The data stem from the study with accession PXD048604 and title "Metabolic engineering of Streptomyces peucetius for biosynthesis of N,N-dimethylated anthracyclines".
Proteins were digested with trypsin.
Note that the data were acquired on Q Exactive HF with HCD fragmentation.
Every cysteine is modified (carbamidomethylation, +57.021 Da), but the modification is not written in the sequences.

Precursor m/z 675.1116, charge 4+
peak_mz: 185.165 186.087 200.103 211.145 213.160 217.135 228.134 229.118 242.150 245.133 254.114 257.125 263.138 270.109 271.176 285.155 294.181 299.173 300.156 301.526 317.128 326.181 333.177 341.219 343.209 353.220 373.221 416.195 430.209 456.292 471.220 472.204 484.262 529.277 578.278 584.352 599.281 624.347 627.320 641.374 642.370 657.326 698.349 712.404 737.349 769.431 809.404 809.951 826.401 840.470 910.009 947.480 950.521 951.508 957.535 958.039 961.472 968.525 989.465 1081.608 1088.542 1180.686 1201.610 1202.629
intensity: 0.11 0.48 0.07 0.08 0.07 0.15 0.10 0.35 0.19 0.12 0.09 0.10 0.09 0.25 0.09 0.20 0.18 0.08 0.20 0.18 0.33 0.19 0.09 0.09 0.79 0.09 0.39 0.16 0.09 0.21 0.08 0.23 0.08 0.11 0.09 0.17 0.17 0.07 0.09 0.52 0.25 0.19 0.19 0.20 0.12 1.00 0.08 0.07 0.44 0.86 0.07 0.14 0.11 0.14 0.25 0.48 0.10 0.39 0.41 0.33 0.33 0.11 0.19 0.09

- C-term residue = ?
  Arginine, R.

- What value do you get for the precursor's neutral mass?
  The value is 2696.417 Da, the product of (m/z − 1.00728) and 4.

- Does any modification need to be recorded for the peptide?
  No, nothing to report.

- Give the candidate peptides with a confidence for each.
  {"AGIGGDQVQYVIMGQVLQAGAGQIPAR": "confident"}

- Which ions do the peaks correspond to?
  185.165 [int(VI-28)], 186.087 [int(GQ)], 200.103 [int(QA)], 211.145 [int(IP)], 213.160 [int(VI)], 217.135 [int(IM-28)], 228.134 [int(QV)], 242.150 [b3], 245.133 [int(IM)], 257.125 [int(QAG)], 263.138 [int(YV)], 271.176 [a4], 285.155 [int(GQV)], 299.173 [b4], 317.128 [int(MGQ)], 326.181 [y3-17], 341.219 [int(QVL)], 343.209 [y3], 416.195 [int(MGQV)], 430.209 [int(IMGQ)], 456.292 [y4], 471.220 [b6], 584.352 [y5], 599.281 [b7], 624.347 [y6-17], 641.374 [y6], 698.349 [b8], 712.404 [y7], 769.431 [y8], 826.401 [b9], 840.470 [y9], 951.508 [y10-17], 961.472 [a10], 968.525 [y10], 989.465 [b10], 1081.608 [y11], 1088.542 [b11], 1180.686 [y12], 1201.610 [b12]

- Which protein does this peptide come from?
  Probable acetyl-CoA acetyltransferase (OGH68_25190, A0ABY6IBR1), residues 46 to 72.

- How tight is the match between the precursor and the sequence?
  The computed m/z is 675.1090; the error is therefore +3.9 ppm.

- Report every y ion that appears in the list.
  y3, y4, y5, y6, y7, y8, y9, y10, y11 and y12.